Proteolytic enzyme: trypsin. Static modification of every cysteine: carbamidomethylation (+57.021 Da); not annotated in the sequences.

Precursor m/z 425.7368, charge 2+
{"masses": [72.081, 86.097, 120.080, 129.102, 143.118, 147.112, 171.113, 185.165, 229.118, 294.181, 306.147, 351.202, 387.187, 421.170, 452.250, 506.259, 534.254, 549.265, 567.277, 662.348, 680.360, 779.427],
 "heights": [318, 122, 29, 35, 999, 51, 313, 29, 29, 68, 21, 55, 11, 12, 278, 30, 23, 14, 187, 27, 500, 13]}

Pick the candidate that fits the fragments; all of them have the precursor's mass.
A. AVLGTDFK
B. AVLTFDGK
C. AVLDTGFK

AVLDTGFK, labeled C. Matched b and y ions: 6 for A, 5 for B and 8 for C.

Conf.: 0.99
Ion assignments: V immonium 72.081, L/I immonium 86.097, F immonium 120.080, y1-H2O 129.102, a2 143.118, y1 147.112, b2 171.113, int(LD) 229.118, y2 294.181, int(TGF) 306.147, y3 351.202, int(LDTG) 387.187, int(DTGF) 421.170, y4 452.250, y5-H2O 549.265, y5 567.277, y6-H2O 662.348, y6 680.360, y7 779.427